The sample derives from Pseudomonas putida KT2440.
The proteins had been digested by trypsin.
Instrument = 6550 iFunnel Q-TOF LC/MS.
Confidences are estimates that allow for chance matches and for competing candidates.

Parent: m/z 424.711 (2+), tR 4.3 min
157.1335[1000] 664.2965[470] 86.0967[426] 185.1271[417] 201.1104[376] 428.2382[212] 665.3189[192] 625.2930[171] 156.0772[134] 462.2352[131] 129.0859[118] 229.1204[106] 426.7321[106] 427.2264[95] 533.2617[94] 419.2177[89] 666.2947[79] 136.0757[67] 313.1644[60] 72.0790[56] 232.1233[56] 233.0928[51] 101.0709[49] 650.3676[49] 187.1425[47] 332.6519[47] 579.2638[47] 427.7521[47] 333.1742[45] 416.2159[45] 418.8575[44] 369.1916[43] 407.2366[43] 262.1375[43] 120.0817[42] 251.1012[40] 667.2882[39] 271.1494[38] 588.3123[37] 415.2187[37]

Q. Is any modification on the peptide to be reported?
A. Nope.

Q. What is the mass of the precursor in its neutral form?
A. A neutral mass of 847.407 Da follows from (m/z − 1.00728) × 2.

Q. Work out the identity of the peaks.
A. a2 = 157.1335 | y6 = 664.2965 | imm(L/I) = 86.0967 | b2 = 185.1271 | y5 = 533.2617 | y6^2 = 332.6519 | y3 = 333.1742 | y2 = 262.1375

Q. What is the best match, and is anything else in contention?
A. AIMEAADK
Certainty: good

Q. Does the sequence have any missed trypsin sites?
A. Missed cleavages: none.